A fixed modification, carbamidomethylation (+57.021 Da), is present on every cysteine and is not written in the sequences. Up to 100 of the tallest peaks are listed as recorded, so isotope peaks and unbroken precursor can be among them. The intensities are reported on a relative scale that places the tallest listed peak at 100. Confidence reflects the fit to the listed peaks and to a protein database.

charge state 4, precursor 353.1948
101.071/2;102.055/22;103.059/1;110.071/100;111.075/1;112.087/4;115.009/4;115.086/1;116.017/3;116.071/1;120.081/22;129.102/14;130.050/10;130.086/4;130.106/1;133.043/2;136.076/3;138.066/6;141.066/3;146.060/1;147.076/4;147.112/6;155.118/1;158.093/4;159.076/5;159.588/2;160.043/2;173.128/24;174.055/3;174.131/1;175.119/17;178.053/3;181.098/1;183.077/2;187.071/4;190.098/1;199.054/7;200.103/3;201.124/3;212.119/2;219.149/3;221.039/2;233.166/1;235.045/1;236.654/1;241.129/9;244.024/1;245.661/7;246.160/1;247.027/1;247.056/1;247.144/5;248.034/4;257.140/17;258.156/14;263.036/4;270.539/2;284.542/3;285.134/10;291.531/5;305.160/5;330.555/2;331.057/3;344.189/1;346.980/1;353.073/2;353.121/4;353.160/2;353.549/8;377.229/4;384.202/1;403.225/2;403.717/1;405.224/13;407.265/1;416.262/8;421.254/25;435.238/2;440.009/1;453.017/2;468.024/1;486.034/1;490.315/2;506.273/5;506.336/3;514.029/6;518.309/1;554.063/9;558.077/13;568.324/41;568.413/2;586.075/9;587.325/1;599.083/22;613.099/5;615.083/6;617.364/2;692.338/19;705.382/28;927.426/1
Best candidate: TRFISLGEACKK
Conf.: very strong, 99%
Lower-ranked matches: none in contention
Modifications: only the fixed ones
Molecular formula: C61H104N18O18S
Calculated mass: 1408.7497 Da
Precursor mass error: +0.3 ppm
Bonds covered: 7 of 11
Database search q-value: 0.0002
Protein match: Complement C3 (C3, P01024)
Location: 711-722
Species: Homo sapiens
Precursor neutral mass: 1408.750 Da
Annotation: 147.112 = y1 +K, 435.238 = y3 +CK, 506.273 = y4 +A, 692.338 = y6 +GE, 258.156 = b2 +TR, 405.224 = b3 +F, 518.309 = b4 +I, 129.102 = y1-H2O, 130.086 = y1-NH3, 241.129 = b2-NH3, 587.325 = b5-H2O, 377.229 = a3, 490.315 = a4, 705.382 = precursor(2+), 102.055 = imm(E), 112.087 = imm(R-NH3), 120.081 = imm(F), 133.043 = imm(C(cam)), 103.059 = imm(E) isotope, 130.106 = y1-H2O isotope

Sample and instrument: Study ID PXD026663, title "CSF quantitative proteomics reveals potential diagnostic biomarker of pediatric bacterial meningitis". The analysed material came from Homo sapiens. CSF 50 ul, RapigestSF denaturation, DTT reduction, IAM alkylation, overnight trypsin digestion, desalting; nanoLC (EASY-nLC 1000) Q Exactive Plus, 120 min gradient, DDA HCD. Experimental condition: material: cerebrospinal fluid. Proteins were proteolysed with trypsin. Fragment m/z values are singly charged equivalents where a charge could be assigned, and as recorded otherwise.